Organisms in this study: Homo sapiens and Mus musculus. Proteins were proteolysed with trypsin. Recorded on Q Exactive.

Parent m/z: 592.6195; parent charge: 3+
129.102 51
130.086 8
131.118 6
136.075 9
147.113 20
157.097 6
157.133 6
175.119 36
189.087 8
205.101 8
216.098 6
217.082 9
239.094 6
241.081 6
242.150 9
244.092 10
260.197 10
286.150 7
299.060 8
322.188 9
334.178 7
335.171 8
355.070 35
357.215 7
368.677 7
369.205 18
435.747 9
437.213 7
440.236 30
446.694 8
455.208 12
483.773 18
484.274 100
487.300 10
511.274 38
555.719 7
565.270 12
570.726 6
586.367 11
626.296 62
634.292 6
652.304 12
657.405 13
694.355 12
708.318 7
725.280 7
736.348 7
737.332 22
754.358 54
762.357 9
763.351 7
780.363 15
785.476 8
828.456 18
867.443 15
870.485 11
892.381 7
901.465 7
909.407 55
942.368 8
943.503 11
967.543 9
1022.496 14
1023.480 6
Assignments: {"y1 +R": 175.119, "y4 +AGH": 440.236, "y5 +A": 511.274, "y6 +D": 626.296, "y7 +Q": 754.358, "y8 +L": 867.443, "b3 +ALH": 322.188, "b4 +D": 437.213, "b5 +Q": 565.270, "b6 +S": 652.304, "b7 +Q": 780.363, "b8 +E": 909.407, "b8 2+": 455.208, "b9 +L": 1022.496, "y7-H2O": 736.348, "y7-NH3": 737.332, "y7-H2O 2+": 368.677, "b6-H2O": 634.292, "b7-H2O": 762.357, "b8-NH3": 892.381, "b8-NH3 2+": 446.694, "a2": 157.133, "internal-QS": 216.098, "internal-LQ": 242.150, "internal-DQ": 244.092}
Best hit: ALHDQSQELQDAAGHR
ID confidence: very high, 99%
Modifications: none | Elemental formula: C72H114N26O27 | Cleavages seen: 11 of 15 | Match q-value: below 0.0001 | Source protein: HAUS augmin-like complex subunit 5 (HAUS5, O94927) | Protein positions: 357-372 | Protein's organism: Homo sapiens | Order taken from the database: A1-H3, A13-H15